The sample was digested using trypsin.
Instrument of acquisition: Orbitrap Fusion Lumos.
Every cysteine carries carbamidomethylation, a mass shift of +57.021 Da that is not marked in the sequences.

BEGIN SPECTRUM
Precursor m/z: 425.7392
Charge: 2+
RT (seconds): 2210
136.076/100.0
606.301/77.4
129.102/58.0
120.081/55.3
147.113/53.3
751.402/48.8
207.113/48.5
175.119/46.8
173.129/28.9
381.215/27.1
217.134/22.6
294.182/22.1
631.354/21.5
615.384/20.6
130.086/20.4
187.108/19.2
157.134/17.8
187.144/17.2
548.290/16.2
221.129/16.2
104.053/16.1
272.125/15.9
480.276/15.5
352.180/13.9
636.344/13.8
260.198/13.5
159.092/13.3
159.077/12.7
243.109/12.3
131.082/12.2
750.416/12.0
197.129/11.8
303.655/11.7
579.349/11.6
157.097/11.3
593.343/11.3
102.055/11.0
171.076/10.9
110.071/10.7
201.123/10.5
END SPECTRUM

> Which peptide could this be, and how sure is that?
VGDVVSFK 99%

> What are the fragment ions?
mz,ion
120.081,imm F
129.102,a2
130.086,y1-NH3
147.113,y1
157.097,b2
272.125,b3
294.182,y2
381.215,y3
480.276,y4
579.349,y5
751.402,y7

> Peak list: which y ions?
y1, y2, y3, y4, y5 and y7.

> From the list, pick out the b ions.
b2 and b3.

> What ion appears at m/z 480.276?
The ion observed at m/z 480.276 is y4. It represents the last 4 residues (VSFK), charge 1+.